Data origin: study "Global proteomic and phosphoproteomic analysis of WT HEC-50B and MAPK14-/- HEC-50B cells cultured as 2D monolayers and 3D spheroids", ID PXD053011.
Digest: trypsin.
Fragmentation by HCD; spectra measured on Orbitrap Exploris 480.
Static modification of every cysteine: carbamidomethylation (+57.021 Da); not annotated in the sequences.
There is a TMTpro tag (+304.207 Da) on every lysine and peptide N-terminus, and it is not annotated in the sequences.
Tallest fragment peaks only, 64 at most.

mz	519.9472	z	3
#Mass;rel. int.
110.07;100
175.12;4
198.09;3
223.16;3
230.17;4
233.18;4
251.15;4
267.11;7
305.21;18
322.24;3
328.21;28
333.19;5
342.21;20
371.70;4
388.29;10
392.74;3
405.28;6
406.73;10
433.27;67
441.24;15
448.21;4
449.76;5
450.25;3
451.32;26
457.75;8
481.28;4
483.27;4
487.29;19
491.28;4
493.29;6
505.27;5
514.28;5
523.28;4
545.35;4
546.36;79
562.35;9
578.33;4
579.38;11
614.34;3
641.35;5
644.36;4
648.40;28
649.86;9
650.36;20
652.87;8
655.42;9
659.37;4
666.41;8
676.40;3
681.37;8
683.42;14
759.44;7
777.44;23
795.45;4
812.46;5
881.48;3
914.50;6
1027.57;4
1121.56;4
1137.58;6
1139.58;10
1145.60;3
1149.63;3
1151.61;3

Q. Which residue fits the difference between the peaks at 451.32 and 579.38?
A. The peaks are 128.06 apart, matching glutamine (Q) with residue mass 128.06.

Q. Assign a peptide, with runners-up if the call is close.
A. QLHES(ph)QK
ID confidence: 99%

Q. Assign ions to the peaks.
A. 451.32 y1 +K, 579.38 y2 +Q, 433.27 b1 +Q, 546.36 b2 +L, 683.42 b3 +H, 342.21 b3++, 812.46 b4 +E, 406.73 b4++, 562.35 y2-NH3, 648.40 y3-H3PO4, 777.44 y4-H3PO4, 914.50 y5-H3PO4, 457.75 y5-H3PO4++, 881.48 b5-H3PO4, 441.24 b5-H3PO4++, 505.27 b6-H3PO4++, 405.28 a1, 655.42 a3, 487.29 prec-H3PO4+++, 514.28 prec-NH3+++, 223.16 internal-LH-CO, 251.15 internal-LH, 267.11 internal-HE, 110.07 immonium H, 305.21 tag ion

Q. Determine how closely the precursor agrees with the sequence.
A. The computed m/z is 519.9476; the error is therefore -0.7 ppm.